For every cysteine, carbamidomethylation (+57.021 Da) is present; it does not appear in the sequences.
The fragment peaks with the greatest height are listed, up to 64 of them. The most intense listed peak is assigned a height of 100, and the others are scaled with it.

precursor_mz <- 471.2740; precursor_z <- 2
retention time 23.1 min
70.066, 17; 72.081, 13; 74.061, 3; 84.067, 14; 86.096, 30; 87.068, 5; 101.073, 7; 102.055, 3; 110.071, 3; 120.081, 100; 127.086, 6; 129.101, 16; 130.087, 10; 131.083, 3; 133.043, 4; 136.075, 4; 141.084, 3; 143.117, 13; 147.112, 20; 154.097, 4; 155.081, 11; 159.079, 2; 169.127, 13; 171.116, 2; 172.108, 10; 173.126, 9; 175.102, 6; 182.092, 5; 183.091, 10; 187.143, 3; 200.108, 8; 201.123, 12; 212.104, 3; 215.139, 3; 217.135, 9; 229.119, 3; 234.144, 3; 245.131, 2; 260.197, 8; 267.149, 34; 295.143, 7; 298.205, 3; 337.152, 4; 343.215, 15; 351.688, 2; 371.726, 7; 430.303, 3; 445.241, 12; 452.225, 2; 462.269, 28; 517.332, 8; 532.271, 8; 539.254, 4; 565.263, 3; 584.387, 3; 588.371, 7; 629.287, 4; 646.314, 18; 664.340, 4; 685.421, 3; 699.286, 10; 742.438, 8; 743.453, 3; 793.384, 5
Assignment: QAGPASAVIK
Estimated probability: 99%
PTMs: none
Molecular formula: C41H72N12O13
Theoretical neutral mass: 940.5342 Da
Backbone bonds with an ion: 7 of 9
Neutral mass: 940.533 Da
Peak labels: Imm-L/I = 86.096, prec-H2O²⁺ = 462.269, y1 = 147.112, Imm-P = 70.066, y1-H2O = 129.101, y7²⁺ = 343.215, Imm-V = 72.081, y1-NH3 = 130.087, a2 = 172.108, y8 = 742.438, y5 = 517.332, y2 = 260.197, y8²⁺ = 371.726, y6 = 588.371, b2-H2O = 182.092, b8-H2O = 664.340, b4-NH3 = 337.152, y7 = 685.421, y4 = 430.303
Further peaks fit a co-eluting peptide: FFNSPNSK, 2+, precursor 470.73. Ions: y2 = 234.144, b2 = 295.143, y4 = 445.241, y5 = 532.271, y6 = 646.314, y7 = 793.384

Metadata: The sample was prepared from Musa AAB Group. Fruit pulp proteomes of two plantain banana cultivars were followed from bunch emergence to maturity to study starch and sugar synthesis and breakdown. Five plants per cultivar were sampled repeatedly, one fruit per plant, at successive weeks after bunch emergence (6 to 12 weeks analysed by proteomics), combined with metabolite quantification and flux modelling. Experimental condition: material: fruit pulp; extract: phenol extraction, ammonium acetate precipitation, tryptic digest. Proteins were proteolysed with trypsin. Acquisition instrument: Q Exactive.